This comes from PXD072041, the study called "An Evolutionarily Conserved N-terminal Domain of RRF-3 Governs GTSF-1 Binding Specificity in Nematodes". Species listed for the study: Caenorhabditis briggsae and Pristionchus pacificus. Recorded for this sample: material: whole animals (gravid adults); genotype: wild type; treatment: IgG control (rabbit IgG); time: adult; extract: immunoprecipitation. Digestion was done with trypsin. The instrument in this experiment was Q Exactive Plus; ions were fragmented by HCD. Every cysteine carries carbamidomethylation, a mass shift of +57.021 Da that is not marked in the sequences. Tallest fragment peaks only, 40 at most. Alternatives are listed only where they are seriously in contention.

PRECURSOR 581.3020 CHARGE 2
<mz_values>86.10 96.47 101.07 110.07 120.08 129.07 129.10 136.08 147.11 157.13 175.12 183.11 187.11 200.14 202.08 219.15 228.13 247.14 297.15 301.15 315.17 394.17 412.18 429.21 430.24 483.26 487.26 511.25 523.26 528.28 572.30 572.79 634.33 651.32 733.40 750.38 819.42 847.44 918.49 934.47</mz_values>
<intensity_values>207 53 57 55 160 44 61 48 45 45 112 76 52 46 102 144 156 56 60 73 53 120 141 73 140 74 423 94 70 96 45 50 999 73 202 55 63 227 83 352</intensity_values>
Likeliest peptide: AGVSNVFGPGTR, probable
Modifications: none; Matched intensity: 78%; Backbone bonds with an ion: 8 of 11; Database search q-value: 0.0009; From protein: methylmalonyl-CoA mutase (WBGene00104630, A0A2A6BA00)
What each peak is: 101.07: a2 | 120.08: imm. F | 129.07: b2 | 175.12: y1 | 187.11: internal VS | 200.14: a3 | 202.08: internal SN | 219.15: internal VF-CO | 228.13: b3 | 247.14: internal VF | 297.15: b4-H2O | 301.15: internal VSN | 315.17: b4 | 412.18: b5-NH3 | 429.21: b5 | 430.24: y4 | 487.26: y5 | 511.25: b6-NH3 | 528.28: b6 | 572.30: p-H2O++ | 572.79: p-NH3++ | 634.33: y6 | 733.40: y7 | 847.44: y8 | 934.47: y9